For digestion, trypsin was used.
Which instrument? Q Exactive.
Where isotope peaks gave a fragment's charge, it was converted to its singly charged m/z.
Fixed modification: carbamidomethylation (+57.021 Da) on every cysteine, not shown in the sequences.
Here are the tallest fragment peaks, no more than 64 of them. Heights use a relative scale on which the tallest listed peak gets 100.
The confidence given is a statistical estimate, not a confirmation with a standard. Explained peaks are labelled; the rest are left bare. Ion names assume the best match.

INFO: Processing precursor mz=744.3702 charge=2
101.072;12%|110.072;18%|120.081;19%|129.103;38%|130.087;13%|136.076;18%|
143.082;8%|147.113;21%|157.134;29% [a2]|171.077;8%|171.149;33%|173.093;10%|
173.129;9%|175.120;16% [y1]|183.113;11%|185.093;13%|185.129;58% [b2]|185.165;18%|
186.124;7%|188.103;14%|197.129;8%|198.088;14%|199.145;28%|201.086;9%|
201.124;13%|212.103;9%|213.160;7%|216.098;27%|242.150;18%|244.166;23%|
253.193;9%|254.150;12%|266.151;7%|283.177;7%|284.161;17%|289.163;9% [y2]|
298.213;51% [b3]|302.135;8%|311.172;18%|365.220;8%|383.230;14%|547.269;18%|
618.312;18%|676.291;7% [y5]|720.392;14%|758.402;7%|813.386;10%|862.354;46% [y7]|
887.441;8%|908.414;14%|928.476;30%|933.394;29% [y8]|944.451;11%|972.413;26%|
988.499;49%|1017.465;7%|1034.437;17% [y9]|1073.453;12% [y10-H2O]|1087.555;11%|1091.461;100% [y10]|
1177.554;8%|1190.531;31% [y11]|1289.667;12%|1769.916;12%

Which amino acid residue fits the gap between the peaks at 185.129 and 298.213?
Between the peaks lies a gap of 113.084, matching leucine or isoleucine (L/I), for which the residue mass is 113.084.

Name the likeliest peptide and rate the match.
ALLVGTAGEEEENR [secure]

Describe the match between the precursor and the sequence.
Calculated m/z 744.3705 implies an error of -0.3 ppm.

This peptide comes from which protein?
Protein kinase, putative (Tb10.70.5760, Q38C39), residues 452 to 465.

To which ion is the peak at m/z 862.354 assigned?
That peak, m/z 862.354, is y7: the last 7 residues (GEEEENR), charge 1+.

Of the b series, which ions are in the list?
b2 and b3.